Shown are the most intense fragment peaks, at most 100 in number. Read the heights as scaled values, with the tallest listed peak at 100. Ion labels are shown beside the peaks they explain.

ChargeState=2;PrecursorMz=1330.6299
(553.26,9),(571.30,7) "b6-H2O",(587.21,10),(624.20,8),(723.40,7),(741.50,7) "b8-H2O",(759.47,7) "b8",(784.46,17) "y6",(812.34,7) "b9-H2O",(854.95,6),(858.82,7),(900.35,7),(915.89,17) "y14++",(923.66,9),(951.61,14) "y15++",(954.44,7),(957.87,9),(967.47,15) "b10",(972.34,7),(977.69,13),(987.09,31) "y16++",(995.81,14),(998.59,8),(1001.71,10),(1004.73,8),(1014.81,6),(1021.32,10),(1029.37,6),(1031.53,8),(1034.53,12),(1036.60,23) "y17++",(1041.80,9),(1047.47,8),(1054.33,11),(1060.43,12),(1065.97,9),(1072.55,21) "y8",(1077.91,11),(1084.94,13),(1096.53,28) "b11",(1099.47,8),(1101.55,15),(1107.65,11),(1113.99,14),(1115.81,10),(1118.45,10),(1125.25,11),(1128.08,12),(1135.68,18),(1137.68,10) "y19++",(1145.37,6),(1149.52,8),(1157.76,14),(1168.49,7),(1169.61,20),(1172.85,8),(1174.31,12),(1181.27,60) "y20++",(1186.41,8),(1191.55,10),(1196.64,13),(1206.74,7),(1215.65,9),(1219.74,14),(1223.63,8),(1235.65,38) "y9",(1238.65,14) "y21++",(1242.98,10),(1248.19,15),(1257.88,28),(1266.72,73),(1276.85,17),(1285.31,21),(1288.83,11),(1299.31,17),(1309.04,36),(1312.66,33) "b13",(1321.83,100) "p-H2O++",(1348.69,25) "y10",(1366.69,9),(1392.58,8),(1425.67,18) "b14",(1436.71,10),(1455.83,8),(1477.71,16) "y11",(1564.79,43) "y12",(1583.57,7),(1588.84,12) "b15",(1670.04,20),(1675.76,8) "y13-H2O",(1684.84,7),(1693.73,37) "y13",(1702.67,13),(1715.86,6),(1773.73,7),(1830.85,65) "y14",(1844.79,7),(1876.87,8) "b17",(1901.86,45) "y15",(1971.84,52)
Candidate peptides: {"ALDSTTVAAHESEIYC(cam)KTC(cam)YGRK": "99%"}
Elemental formula: C112H178N32O39S2 | Mass error: +3.1 ppm | Matched intensity: 45% | Bonds covered: 14 of 22 | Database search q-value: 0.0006 | Protein: Cysteine and glycine-rich protein 3 (CSRP3, A0A6J0SQ70) | Residues: 43-65 | Organism: Pogona vitticeps | Precursor neutral mass: 2659.245 Da | Order not fixed by the main ion series: A1-L2, C16-K17, T18-K23

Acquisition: Organism(s): Pogona vitticeps. Enzymatic digestion was performed using trypsin. The instrument in this experiment was Orbitrap Fusion Lumos. The fragment scans are low resolution (about ±0.5 m/z).